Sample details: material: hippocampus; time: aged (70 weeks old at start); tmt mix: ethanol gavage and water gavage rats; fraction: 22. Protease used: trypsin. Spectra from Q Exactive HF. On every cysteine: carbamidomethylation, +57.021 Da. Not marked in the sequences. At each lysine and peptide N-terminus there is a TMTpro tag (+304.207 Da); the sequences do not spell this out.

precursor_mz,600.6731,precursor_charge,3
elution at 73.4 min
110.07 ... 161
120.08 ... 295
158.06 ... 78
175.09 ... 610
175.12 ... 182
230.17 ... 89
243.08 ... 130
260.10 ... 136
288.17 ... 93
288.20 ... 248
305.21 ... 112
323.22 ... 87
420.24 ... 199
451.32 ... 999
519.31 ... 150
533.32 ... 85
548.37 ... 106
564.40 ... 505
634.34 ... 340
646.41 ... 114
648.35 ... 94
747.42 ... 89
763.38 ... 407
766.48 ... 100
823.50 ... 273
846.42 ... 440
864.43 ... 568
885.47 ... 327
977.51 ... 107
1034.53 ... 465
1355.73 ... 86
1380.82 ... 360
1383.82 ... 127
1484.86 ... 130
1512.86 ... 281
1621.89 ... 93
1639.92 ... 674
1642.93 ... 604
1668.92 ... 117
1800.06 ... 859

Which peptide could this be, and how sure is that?
DVDETIGW(+15.99)IK (90%)

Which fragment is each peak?
- int(GW(+15.99)), 260.10
- whole tag, 305.21
- b1, 420.24
- y1, 451.32
- b2, 519.31
- y2, 564.40
- b3, 634.34
- b4, 763.38
- y3, 766.48
- y4, 823.50
- b5-H2O, 846.42
- b5, 864.43
- b6, 977.51
- b7, 1034.53

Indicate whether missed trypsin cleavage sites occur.
Count: 0.

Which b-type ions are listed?
b1, b2, b3, b4, b5, b6 and b7.